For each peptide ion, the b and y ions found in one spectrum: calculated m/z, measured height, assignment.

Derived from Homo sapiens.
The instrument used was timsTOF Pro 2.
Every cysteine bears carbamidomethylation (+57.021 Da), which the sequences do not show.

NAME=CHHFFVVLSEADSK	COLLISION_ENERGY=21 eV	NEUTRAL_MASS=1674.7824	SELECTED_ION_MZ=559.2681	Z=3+
m/e	INTENSITY	assignment
349.172	17	y3+
365.150	39	b5++
414.684	58	b6++
420.209	35	y4+
424.722	48	y8++
464.218	100	b7++
520.760	52	b8++
549.251	40	y5+
564.276	40	b9++
582.224	33	b4+
636.284	64	y6+
664.316	54	b11++
721.830	36	b12++
729.293	37	b5+
749.368	43	y7+
828.361	35	b6+
848.436	66	y8+
927.429	50	b7+
947.504	35	y9+
1040.513	23	b8+
1127.546	21	b9+

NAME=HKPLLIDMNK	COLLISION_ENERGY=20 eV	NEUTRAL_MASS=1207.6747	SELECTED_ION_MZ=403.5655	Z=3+
m/e	INTENSITY	assignment
261.156	23	y2+
266.161	27	b2+
295.195	23	b5++
363.214	12	b3+
392.196	41	y3+
409.250	29	b7++
474.770	15	b8++
476.298	45	b4+
507.223	41	y4+
589.382	39	b5+
620.307	100	y5+
702.466	14	b6+
733.391	11	y6+
817.493	14	b7+
948.534	10	b8+

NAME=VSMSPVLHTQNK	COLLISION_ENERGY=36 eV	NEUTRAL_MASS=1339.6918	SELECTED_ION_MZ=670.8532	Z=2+
m/e	INTENSITY	assignment
261.156	8	y2+
318.148	20	b3+
389.214	22	y3+
405.180	28	b4+
490.262	52	y4+
502.233	6	b5+
601.301	22	b6+
627.321	57	y5+
714.385	10	b7+
740.405	34	y6+
839.473	30	y7+
851.444	19	b8+
936.526	100	y8+
952.492	16	b9+
1023.558	59	y9+
1080.551	12	b10+
1154.599	10	y10+
1194.594	6	b11+
1241.631	19	y11+

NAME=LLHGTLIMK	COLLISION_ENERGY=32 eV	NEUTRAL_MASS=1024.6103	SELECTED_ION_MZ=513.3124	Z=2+
m/e	INTENSITY	assignment
278.153	19	y2+
364.234	48	b3+
421.256	43	b4+
522.303	38	b5+
635.388	62	b6+
662.391	55	y6+
799.449	100	y7+

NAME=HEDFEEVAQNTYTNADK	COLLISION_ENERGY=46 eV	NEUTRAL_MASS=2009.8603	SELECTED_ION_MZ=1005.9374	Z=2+
m/e	INTENSITY	assignment
262.140	45	y2+
382.136	91	b3+
447.220	19	y4+
529.204	35	b4+
548.267	49	y5+
658.247	31	b5+
711.331	42	y6+
787.289	37	b6+
812.378	100	y7+
886.358	34	b7+
926.421	50	y8+
957.395	48	b8+
1054.480	35	y9+
1085.453	71	b9+
1125.517	27	y10+
1353.628	33	y12+
1482.671	32	y13+
1629.739	44	y14+

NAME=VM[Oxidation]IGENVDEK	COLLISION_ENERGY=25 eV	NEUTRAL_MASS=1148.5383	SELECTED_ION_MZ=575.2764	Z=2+
m/e	INTENSITY	assignment
360.195	75	b3+
391.182	77	y3+
790.358	97	y7+
874.398	71	b8+
903.442	100	y8+
1003.440	51	b9+
1050.477	82	y9+

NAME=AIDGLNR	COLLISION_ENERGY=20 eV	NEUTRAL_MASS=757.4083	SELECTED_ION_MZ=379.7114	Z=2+
m/e	INTENSITY	assignment
289.162	19	y2+
300.155	17	b3+
357.177	11	b4+
402.246	9	y3+
459.267	23	y4+
574.294	100	y5+
687.378	13	y6+

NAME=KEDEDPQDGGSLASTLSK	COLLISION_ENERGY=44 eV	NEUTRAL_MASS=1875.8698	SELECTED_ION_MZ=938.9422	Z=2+
m/e	INTENSITY	assignment
347.229	78	y3+
373.172	64	b3+
448.277	83	y4+
617.241	100	b5+
714.294	50	b6+
806.462	35	y8+
842.353	60	b7+
920.505	60	y10+
957.380	17	b8+
1035.532	58	y11+
1071.422	40	b10+
1260.643	57	y13+
1530.655	50	b15+

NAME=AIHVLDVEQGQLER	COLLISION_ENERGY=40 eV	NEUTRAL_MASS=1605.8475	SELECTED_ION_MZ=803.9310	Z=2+
m/e	INTENSITY	assignment
304.162	18	y2+
322.187	100	b3+
417.246	25	y3+
421.256	57	b4+
534.340	48	b5+
545.304	49	y4+
602.326	39	y5+
649.367	33	b6+
730.384	39	y6+
748.435	21	b7+
859.427	51	y7+
877.478	32	b8+
958.495	17	y8+
1005.536	30	b9+
1062.558	15	b10+
1073.522	23	y9+
1186.606	66	y10+
1190.616	19	b11+
1285.675	22	y11+
1422.734	18	y12+

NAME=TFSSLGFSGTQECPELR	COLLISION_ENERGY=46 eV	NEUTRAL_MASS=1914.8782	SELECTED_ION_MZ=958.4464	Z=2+
m/e	INTENSITY	assignment
514.298	93	y4+
593.293	100	b6+
985.463	62	b10+
1032.478	51	y8+
1089.499	54	y9+
1380.621	56	y12+